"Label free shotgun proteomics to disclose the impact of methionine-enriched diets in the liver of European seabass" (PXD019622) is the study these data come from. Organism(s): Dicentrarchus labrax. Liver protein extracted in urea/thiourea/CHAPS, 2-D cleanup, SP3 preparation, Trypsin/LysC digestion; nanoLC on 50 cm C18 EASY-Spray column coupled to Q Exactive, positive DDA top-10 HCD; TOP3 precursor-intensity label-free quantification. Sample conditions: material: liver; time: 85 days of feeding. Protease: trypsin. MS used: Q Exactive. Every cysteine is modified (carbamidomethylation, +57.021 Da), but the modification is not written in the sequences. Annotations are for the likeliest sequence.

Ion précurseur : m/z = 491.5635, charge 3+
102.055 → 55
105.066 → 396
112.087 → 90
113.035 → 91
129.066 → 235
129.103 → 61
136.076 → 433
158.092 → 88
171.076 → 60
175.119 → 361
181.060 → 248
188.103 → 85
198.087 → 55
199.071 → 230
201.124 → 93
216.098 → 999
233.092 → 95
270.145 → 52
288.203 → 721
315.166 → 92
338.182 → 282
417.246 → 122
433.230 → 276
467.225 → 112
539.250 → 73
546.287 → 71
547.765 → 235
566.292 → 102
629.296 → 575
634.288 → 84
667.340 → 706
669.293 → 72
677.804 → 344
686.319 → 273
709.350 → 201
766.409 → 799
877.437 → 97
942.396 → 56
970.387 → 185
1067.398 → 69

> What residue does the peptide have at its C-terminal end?
That is arginine (R).

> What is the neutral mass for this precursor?
1471.669 Da, from (m/z − 1.00728) × 3.

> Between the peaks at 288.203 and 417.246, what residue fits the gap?
Between the peaks lies a gap of 129.043, matching glutamate (E), for which the residue mass is 129.043.

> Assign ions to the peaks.
175.119 (y1+ +R); 288.203 (y2+ +I); 417.246 (y3+ +E); 546.287 (y4+ +E); 709.350 (y5+ +Y); 433.230 (y6++ +R); 547.765 (y8++ +ND); 629.296 (y9++ +Y); 686.319 (y10++ +N); 216.098 (b2+ +TN); 158.092 (y1-NH3+); 539.250 (y8-NH3++); 677.804 (y10-NH3++); 198.087 (b2-H2O+); 199.071 (b2-NH3+); 188.103 (a2+); 102.055 (E immonium); 112.087 (R-NH3 immonium); 136.076 (Y immonium)

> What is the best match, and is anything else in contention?
TNYNDRYEEIR, 0.99

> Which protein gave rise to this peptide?
60S ribosomal protein L7a (A0A8C4D8M6), residues 215 to 225; it is shared, with other genes numbering 1.

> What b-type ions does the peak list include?
b2.

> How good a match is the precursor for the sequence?
Using the theoretical m/z of 491.5637, one obtains an error of -0.3 ppm.

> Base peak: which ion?
Ion: b2+. m/z: 216.098. Corresponds to the first 2 residues (TN), charge 1+.